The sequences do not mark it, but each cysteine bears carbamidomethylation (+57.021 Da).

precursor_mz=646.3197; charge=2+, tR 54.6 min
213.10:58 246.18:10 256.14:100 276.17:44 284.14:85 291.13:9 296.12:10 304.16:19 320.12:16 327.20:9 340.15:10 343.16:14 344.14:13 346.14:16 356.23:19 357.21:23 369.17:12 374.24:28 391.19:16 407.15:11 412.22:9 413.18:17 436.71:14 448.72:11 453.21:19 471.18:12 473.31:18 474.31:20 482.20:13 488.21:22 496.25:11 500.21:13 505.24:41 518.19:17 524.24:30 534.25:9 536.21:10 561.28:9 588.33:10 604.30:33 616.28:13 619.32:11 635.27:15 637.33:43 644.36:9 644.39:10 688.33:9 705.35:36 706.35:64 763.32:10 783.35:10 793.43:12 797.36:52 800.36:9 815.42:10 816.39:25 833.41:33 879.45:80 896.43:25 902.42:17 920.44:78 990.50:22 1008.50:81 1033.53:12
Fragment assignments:
256.14 → a2
284.14 → b2
1008.50 → y9
879.45 → y8
374.24 → y3
357.21 → y3-NH3
990.50 → y9-H2O
356.23 → y3-H2O
473.31 → y4
413.18 → b3
320.12 → int FGD
343.16 → int DVQ
500.21 → b4
482.20 → b4-H2O
407.15 → int SFGD
496.25 → y9-NH3(2+)
588.33 → y5
246.18 → y2
327.20 → int VQV
Match: [Delta:H(2)C(2)]-AWESFGDVQVK 85%
Modified residues: an acetaldehyde adduct on the N-terminus; Error: +0.3 ppm; Share of listed intensity explained: 37%; Backbone bonds with an ion: 7 of 10; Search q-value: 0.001; Protein's organism: Arabidopsis thaliana; Order not fixed by the main ion series: A1-W2, F5-G6, V10-K11

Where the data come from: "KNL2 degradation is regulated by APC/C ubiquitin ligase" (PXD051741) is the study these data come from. The sample was obtained from Arabidopsis thaliana. Recorded for this sample: extract: IgG bead affinity purification, in-gel tryptic digest. Cleaved with trypsin. The instrument used was maXis.